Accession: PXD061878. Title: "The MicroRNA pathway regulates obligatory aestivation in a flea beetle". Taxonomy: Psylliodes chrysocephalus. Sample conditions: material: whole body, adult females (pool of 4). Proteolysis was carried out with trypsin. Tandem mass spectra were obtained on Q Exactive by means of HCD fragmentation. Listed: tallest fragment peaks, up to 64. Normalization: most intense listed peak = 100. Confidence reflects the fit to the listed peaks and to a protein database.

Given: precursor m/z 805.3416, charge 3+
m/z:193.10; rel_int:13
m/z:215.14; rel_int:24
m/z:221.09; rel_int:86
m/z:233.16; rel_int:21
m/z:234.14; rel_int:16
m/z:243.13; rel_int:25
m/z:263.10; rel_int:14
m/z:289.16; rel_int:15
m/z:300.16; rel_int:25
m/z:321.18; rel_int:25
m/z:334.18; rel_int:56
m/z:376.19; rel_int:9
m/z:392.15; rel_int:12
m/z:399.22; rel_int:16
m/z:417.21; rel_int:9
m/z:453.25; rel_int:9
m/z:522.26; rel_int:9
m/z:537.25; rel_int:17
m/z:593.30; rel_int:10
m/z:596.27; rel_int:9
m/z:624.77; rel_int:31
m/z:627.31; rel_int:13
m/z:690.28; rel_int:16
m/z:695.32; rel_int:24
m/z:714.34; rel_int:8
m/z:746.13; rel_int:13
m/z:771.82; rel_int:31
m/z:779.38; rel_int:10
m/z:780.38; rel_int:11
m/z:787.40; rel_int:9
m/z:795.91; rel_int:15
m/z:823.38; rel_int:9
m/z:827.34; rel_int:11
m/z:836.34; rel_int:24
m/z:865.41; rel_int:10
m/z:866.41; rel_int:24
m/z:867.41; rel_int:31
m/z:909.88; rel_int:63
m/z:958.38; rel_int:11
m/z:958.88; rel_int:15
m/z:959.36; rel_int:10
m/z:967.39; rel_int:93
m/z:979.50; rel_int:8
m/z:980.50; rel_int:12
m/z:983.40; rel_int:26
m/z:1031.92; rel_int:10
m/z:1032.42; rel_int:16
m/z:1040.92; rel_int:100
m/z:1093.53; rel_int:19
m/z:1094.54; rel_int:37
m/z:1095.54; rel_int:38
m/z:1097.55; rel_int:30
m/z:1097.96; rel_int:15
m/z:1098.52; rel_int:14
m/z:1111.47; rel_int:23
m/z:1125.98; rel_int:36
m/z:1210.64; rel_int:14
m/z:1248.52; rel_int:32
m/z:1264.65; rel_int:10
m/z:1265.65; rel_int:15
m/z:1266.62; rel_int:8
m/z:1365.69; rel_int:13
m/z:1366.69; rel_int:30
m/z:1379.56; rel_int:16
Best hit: YGLFDFEYMHQC[Carbamidomethyl]QGTSESSK (0.99)
Theoretical neutral mass: 2412.9991 Da; Intensity explained: 59%; Protein: ADF-H domain-containing protein (PSYICH_LOCUS6932, A0A9P0CVM0); Measured neutral mass: 2413.003 Da; Residues the ladder does not order: G14-T15, S16-E17, S19-K20
Fragment annotation:
m/z:193.10; rel_int:13; ion:a2
m/z:215.14; rel_int:24; ion:n/a
m/z:221.09; rel_int:86; ion:b2
m/z:233.16; rel_int:21; ion:n/a
m/z:234.14; rel_int:16; ion:y2
m/z:243.13; rel_int:25; ion:n/a
m/z:263.10; rel_int:14; ion:internal FD
m/z:289.16; rel_int:15; ion:n/a
m/z:300.16; rel_int:25; ion:n/a
m/z:321.18; rel_int:25; ion:y3
m/z:334.18; rel_int:56; ion:b3
m/z:376.19; rel_int:9; ion:internal LFD
m/z:392.15; rel_int:12; ion:internal DFE
m/z:399.22; rel_int:16; ion:n/a
m/z:417.21; rel_int:9; ion:n/a
m/z:453.25; rel_int:9; ion:n/a
m/z:522.26; rel_int:9; ion:n/a
m/z:537.25; rel_int:17; ion:y5
m/z:593.30; rel_int:10; ion:n/a
m/z:596.27; rel_int:9; ion:b5
m/z:624.77; rel_int:31; ion:y11^2
m/z:627.31; rel_int:13; ion:n/a
m/z:690.28; rel_int:16; ion:y12^2
m/z:695.32; rel_int:24; ion:y7
m/z:714.34; rel_int:8; ion:n/a
m/z:746.13; rel_int:13; ion:n/a
m/z:771.82; rel_int:31; ion:y13^2
m/z:779.38; rel_int:10; ion:n/a
m/z:780.38; rel_int:11; ion:n/a
m/z:787.40; rel_int:9; ion:n/a
m/z:795.91; rel_int:15; ion:n/a
m/z:823.38; rel_int:9; ion:y8
m/z:827.34; rel_int:11; ion:y14-H2O^2
m/z:836.34; rel_int:24; ion:y14^2
m/z:865.41; rel_int:10; ion:n/a
m/z:866.41; rel_int:24; ion:n/a
m/z:867.41; rel_int:31; ion:n/a
m/z:909.88; rel_int:63; ion:y15^2
m/z:958.38; rel_int:11; ion:y16-H2O^2
m/z:958.88; rel_int:15; ion:y16-NH3^2
m/z:959.36; rel_int:10; ion:n/a
m/z:967.39; rel_int:93; ion:y16^2
m/z:979.50; rel_int:8; ion:n/a
m/z:980.50; rel_int:12; ion:n/a
m/z:983.40; rel_int:26; ion:y9
m/z:1031.92; rel_int:10; ion:y17-H2O^2
m/z:1032.42; rel_int:16; ion:y17-NH3^2
m/z:1040.92; rel_int:100; ion:y17^2
m/z:1093.53; rel_int:19; ion:n/a
m/z:1094.54; rel_int:37; ion:n/a
m/z:1095.54; rel_int:38; ion:n/a
m/z:1097.55; rel_int:30; ion:n/a
m/z:1097.96; rel_int:15; ion:n/a
m/z:1098.52; rel_int:14; ion:n/a
m/z:1111.47; rel_int:23; ion:y10
m/z:1125.98; rel_int:36; ion:y19^2
m/z:1210.64; rel_int:14; ion:n/a
m/z:1248.52; rel_int:32; ion:y11
m/z:1264.65; rel_int:10; ion:n/a
m/z:1265.65; rel_int:15; ion:n/a
m/z:1266.62; rel_int:8; ion:n/a
m/z:1365.69; rel_int:13; ion:n/a
m/z:1366.69; rel_int:30; ion:n/a
m/z:1379.56; rel_int:16; ion:y12